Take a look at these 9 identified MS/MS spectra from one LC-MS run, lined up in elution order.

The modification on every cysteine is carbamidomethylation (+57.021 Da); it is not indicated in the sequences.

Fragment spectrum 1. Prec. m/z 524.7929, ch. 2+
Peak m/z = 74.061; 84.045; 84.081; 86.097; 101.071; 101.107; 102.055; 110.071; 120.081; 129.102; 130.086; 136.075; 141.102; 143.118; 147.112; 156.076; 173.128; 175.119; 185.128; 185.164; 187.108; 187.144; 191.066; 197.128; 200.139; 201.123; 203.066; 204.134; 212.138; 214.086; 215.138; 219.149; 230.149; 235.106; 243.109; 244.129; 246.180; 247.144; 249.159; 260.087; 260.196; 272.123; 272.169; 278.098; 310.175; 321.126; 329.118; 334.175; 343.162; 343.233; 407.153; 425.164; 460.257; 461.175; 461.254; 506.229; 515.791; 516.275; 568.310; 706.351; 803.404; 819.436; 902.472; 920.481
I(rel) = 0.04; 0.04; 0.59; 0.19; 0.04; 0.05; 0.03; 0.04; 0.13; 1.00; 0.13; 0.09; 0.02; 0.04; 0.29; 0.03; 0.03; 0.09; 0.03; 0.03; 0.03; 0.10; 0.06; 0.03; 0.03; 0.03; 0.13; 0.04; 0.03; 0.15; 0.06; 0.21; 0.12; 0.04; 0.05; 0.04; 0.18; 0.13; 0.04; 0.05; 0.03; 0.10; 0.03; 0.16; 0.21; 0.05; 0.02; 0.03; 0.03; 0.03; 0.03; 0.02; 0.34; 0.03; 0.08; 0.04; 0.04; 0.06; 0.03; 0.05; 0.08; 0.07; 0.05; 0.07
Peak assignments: 147.112 y1 | 246.180 y2 | 706.351 y5 | 819.436 y6 | 920.481 y7 | 230.149 b2 | 343.233 b3 | 803.404 b6 | 902.472 b7 | 129.102 y1-H2O | 130.086 y1-NH3 | 212.138 b2-H2O | 568.310 b5-NH3 | 101.107 a1 | 515.791 parent-H2O 2+ | 516.275 parent-NH3 2+ | 461.175 NQW[Dioxidation] internal | 74.061 imm(T) | 84.045 imm(Q-NH3) | 84.081 imm(K-NH3) | 86.097 imm(L/I) | 101.071 imm(Q)
Leading candidate: KTINQW[Dioxidation]VK
Probability: 90%

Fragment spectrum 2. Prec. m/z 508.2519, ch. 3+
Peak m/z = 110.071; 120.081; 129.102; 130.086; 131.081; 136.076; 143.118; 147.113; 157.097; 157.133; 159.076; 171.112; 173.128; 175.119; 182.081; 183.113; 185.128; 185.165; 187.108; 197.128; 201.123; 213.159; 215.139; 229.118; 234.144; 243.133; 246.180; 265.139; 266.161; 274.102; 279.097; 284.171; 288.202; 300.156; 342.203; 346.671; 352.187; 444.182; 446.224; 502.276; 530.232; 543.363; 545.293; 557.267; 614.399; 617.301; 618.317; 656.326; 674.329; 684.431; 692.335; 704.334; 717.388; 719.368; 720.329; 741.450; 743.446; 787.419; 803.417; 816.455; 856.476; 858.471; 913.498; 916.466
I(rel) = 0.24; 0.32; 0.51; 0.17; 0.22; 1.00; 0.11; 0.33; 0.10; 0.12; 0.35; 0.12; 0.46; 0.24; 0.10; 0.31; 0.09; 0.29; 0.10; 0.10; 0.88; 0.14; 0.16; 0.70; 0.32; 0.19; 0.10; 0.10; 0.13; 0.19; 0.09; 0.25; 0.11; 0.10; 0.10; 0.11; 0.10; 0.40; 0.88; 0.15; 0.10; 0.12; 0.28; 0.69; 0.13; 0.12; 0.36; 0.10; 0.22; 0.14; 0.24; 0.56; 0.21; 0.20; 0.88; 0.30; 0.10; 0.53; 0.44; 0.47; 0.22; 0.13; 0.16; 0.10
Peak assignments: 147.113 y1 | 284.171 y2 | 502.276 y4 | 617.301 y5 | 704.334 y6 | 444.182 b4 | 557.267 b5 | 720.329 b6 | 129.102 y1-H2O | 130.086 y1-NH3 | 266.161 y2-H2O | 692.335 a6 | 274.102 SDA internal | 110.071 imm(H) | 120.081 imm(F) | 136.076 imm(Y)
Leading candidate: GRDDLYVSDAFHK
Probability: 90%

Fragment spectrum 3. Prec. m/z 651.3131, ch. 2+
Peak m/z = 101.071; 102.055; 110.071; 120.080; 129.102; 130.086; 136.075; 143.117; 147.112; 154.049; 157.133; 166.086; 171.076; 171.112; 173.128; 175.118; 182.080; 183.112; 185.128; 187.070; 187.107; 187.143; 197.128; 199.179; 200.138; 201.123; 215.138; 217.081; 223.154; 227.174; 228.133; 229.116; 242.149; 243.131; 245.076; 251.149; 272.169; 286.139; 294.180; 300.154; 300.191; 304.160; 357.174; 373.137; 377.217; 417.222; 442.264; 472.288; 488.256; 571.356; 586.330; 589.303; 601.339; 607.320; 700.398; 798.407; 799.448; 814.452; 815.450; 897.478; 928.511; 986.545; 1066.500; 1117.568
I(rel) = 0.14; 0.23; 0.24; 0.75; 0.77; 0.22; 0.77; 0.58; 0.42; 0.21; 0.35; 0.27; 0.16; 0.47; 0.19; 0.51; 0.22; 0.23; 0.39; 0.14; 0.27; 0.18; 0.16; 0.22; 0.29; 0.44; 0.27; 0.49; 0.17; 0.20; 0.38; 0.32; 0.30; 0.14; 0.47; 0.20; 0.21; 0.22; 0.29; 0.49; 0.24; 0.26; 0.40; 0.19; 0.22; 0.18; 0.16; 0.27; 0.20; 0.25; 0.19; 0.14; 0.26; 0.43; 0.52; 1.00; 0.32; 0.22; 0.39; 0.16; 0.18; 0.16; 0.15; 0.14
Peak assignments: 175.118 y1 | 272.169 y2 | 472.288 y4 | 571.356 y5 | 700.398 y6 | 928.511 y8 | 245.076 b2 | 217.081 a2 | 102.055 imm(E)
Leading candidate: DEEEVEVSLPR
Probability: 90%

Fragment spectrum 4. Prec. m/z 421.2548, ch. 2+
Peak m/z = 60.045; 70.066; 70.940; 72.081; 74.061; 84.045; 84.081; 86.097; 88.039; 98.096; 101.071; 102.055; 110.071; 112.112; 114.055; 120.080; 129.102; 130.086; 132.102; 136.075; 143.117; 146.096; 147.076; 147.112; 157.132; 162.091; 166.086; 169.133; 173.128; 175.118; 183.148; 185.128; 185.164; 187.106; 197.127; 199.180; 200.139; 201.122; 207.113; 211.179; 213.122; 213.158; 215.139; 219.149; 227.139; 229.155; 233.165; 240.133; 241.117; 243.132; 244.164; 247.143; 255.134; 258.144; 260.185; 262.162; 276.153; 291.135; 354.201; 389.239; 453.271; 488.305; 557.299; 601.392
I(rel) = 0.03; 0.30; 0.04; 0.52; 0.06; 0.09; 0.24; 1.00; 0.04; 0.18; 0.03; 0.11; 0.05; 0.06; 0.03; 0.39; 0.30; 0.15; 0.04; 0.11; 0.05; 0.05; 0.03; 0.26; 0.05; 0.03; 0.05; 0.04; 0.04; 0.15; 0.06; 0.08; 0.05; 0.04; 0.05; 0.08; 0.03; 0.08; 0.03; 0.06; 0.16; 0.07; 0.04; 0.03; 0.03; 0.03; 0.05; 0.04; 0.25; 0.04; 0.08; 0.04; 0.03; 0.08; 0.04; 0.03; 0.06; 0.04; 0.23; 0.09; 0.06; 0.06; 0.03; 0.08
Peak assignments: 147.112 y1 | 276.153 y2 | 389.239 y3 | 488.305 y4 | 601.392 y5 | 241.117 b2 | 354.201 b3 | 453.271 b4 | 129.102 y1-H2O | 130.086 y1-NH3 | 258.144 y2-H2O | 98.096 a1 | 213.122 a2 | 185.164 LV-CO internal | 213.158 LV internal | 215.139 LE-CO internal | 243.132 LE internal | 72.081 imm(V) | 84.045 imm(E-H2O) | 84.081 imm(K-NH3) | 86.097 imm(L/I) | 88.039 imm(D) | 102.055 imm(E)
Leading candidate: [Delta:H(2)C(2)]-VDLVLEK
Probability: 90%

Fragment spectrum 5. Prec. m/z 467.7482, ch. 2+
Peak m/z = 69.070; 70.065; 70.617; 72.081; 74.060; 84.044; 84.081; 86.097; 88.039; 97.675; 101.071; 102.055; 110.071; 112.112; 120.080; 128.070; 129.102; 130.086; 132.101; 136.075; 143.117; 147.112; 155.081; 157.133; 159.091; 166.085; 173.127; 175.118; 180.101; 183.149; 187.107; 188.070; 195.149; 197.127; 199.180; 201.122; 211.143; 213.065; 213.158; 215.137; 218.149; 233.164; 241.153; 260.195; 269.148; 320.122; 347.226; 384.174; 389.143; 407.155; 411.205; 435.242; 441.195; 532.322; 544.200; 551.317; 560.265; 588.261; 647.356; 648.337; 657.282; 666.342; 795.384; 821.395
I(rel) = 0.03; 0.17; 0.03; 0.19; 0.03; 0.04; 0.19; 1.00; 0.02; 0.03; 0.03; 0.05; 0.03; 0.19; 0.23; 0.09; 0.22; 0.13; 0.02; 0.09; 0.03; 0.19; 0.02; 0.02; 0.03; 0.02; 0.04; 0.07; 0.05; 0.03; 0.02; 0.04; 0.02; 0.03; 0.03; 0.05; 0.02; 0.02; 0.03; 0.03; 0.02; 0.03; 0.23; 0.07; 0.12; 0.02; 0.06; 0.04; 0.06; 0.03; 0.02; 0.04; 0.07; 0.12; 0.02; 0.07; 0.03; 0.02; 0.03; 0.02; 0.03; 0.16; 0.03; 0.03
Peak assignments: 147.112 y1 | 260.195 y2 | 347.226 y3 | 551.317 y5 | 666.342 y6 | 795.384 y7 | 269.148 b2 | 384.174 b3 | 441.195 b4 | 588.261 b5 | 129.102 y1-H2O | 130.086 y1-NH3 | 648.337 y6-H2O | 657.282 b6-H2O | 112.112 a1 | 241.153 a2 | 560.265 a5 | 173.127 SL-CO internal | 201.122 SL internal | 320.122 DGF internal | 407.155 DGFS internal | 84.044 imm(E-H2O) | 84.081 imm(K-NH3) | 86.097 imm(L/I) | 88.039 imm(D) | 102.055 imm(E) | 120.080 imm(F)
Leading candidate: [Delta:H(2)C(2)]-IEDGFSLK
Probability: 90%

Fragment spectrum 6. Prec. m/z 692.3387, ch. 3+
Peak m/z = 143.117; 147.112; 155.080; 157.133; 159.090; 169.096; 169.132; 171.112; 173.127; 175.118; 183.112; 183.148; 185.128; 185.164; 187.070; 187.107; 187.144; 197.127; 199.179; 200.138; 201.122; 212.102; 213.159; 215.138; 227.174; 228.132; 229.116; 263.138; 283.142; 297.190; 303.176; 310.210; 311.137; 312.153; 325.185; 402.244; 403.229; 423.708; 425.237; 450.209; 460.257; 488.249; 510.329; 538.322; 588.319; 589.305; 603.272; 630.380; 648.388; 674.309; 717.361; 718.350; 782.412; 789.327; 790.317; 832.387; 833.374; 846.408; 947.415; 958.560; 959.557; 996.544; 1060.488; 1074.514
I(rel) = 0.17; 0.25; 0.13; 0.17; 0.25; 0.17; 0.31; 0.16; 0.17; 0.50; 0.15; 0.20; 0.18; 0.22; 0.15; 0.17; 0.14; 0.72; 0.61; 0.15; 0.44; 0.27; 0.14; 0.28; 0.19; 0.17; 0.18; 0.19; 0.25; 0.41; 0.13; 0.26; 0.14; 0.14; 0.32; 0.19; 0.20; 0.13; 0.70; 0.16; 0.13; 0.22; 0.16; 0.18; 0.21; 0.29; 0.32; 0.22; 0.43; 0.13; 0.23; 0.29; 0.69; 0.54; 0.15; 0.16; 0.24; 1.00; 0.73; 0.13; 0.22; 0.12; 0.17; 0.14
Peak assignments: 175.118 y1 | 303.176 y2 | 402.244 y3 | 588.319 y4 | 717.361 y5 | 832.387 y6 | 947.415 y7 | 1060.488 y8 | 227.174 b2 | 199.179 a2 | 159.090 imm(W)
Leading candidate: IIPGGIYN[Deamidated]ADLN[Deamidated]DEWVQR
Probability: 85%
Alternative assignments: IIPGGIYN[Deamidated]ADLNDEWVQ[Deamidated]R [10%]
The site of the modification is ambiguous.

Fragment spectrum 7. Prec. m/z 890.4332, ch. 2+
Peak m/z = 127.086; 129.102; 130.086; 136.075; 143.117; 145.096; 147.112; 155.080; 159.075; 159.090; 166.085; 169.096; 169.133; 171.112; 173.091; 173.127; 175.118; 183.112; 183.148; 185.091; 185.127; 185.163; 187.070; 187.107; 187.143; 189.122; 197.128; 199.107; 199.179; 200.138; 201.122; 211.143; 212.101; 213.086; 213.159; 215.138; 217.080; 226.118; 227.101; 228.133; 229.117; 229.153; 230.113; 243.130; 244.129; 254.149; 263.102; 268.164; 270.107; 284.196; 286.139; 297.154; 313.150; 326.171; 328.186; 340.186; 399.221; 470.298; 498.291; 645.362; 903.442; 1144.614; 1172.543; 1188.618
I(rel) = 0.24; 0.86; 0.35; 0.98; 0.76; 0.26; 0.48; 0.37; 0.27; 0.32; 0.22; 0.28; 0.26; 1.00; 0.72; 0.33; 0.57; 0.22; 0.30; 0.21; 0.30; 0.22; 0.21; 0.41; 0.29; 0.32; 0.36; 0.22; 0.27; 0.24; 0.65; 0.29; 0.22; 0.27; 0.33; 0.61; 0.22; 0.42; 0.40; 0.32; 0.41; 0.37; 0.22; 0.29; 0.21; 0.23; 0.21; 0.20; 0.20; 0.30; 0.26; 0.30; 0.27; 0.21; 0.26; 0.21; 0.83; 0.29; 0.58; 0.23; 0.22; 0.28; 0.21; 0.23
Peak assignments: 189.122 y2 | 171.112 b2 | 284.196 b3 | 399.221 b4 | 498.291 b5 | 645.362 b6 | 903.442 b8 | 1172.543 b11-H2O | 143.117 a2 | 470.298 a5
Leading candidate: AVLDVFEEGTEASAATAV
Probability: 90%

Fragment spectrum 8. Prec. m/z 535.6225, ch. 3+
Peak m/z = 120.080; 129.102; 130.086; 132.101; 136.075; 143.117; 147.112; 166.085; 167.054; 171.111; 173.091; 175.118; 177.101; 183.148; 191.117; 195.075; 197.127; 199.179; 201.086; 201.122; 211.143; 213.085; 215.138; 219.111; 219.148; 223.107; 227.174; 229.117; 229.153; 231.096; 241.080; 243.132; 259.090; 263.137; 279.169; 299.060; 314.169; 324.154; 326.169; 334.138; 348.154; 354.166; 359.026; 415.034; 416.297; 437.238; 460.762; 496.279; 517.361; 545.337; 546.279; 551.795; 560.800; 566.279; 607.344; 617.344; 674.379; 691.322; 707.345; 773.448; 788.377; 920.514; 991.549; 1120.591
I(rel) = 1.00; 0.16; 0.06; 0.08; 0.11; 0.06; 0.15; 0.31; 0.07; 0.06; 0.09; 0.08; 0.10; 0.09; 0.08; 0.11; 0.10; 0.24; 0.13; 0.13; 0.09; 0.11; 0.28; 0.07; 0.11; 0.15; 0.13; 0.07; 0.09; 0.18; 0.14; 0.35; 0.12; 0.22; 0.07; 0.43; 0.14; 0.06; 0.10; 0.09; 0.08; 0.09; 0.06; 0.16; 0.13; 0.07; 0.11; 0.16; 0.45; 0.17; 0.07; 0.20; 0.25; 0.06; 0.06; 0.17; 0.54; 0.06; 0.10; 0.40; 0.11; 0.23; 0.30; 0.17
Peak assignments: 147.112 y1 | 416.297 y3 | 545.337 y4 | 674.379 y5 | 773.448 y6 | 920.514 y7 | 460.762 y7 2+ | 991.549 y8 | 496.279 y8 2+ | 1120.591 y9 | 560.800 y9 2+ | 617.344 y10 2+ | 259.090 b2 | 129.102 y1-H2O | 130.086 y1-NH3 | 551.795 y9-H2O 2+ | 241.080 b2-H2O | 354.166 b3-H2O | 231.096 a2 | 173.091 EA-CO internal | 191.117 AF-CO internal | 199.179 II-CO internal | 201.086 EA internal | 201.122 VQ[Deamidated]-CO internal | 215.138 EI-CO internal | 219.111 AF internal | 227.174 II internal | 229.117 VQ[Deamidated] internal | 243.132 EI internal | 314.169 IEA internal | 348.154 EAF internal | 120.080 imm(F)
Leading candidate: EEIIEAFVQ[Deamidated]ELRK
Probability: 99%

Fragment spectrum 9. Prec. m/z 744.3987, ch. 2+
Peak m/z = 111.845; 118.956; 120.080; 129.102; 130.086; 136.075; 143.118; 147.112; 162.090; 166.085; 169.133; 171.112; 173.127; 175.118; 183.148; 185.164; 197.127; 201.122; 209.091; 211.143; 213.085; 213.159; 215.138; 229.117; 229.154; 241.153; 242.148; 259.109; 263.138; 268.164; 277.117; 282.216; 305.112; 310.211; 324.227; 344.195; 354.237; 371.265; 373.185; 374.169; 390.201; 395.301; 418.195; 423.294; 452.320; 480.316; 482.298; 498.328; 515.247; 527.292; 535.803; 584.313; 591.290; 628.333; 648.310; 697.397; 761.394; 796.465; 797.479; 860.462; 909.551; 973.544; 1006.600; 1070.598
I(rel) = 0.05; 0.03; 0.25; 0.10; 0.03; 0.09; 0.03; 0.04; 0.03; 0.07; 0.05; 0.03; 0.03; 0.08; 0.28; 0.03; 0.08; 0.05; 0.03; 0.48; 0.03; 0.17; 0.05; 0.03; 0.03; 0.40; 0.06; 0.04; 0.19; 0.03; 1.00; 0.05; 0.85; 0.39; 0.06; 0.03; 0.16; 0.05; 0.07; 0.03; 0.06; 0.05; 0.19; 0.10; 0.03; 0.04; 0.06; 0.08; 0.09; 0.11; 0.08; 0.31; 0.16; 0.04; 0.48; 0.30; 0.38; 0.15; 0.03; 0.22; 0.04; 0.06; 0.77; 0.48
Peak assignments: 175.118 y1 | 591.290 y5 | 648.310 y6 | 761.394 y7 | 860.462 y8 | 973.544 y9 | 1070.598 y10 | 535.803 y10 2+ | 305.112 b2 | 418.195 b3 | 515.247 b4 | 628.333 b5 | 584.313 y6-CH4SO | 697.397 y7-CH4SO | 796.465 y8-CH4SO | 909.551 y9-CH4SO | 1006.600 y10-CH4SO | 527.292 y10-NH3 2+ | 277.117 a2 | 390.201 a3 | 143.118 LG-CO internal | 171.112 LG internal | 183.148 LP-CO internal | 185.164 LV-CO internal | 211.143 LP internal | 213.159 LV internal | 268.164 LGP internal | 310.211 PLV internal | 324.227 LPL internal | 423.294 LPLV internal | 480.316 PLVLG internal | 136.075 imm(Y)
Leading candidate: [Delta:H(2)C(2)]-DYLPLVLGPTAM[Oxidation]R
Probability: 85%

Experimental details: This one is from Homo sapiens. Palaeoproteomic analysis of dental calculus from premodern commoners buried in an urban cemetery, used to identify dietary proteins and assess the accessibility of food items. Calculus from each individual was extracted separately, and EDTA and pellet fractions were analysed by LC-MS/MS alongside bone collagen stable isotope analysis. Sample details: material: dental calculus (archaeological). The peptides come from proteins digested with trypsin. How were the spectra acquired? On Q Exactive Plus, using HCD.